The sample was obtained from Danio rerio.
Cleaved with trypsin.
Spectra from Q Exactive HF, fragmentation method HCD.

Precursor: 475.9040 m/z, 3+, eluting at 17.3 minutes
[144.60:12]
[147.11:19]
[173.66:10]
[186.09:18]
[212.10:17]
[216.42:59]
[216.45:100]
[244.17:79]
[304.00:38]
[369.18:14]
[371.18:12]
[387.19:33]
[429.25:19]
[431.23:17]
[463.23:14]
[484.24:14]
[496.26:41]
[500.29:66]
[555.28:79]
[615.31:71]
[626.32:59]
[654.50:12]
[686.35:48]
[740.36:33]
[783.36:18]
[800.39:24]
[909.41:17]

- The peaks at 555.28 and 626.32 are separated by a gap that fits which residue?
  Subtraction gives 71.04, which matches the residue mass of alanine (A) (71.04).

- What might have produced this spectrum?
  KEEPAANAN[+0.9840]ANAPK (high, 99%)

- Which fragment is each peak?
  y1 (147.11); int. AN (186.09); y2 (244.17); b3-18 (369.18); b3 (387.19); y4 (429.25); b4 (484.24); y5 (500.29); b5 (555.28); y6 (615.31); b6 (626.32); y7 (686.35); b7 (740.36); y8-17 (783.36); y8 (800.39)

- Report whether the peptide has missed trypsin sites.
  Cleavage did not occur after K1; the total is 1.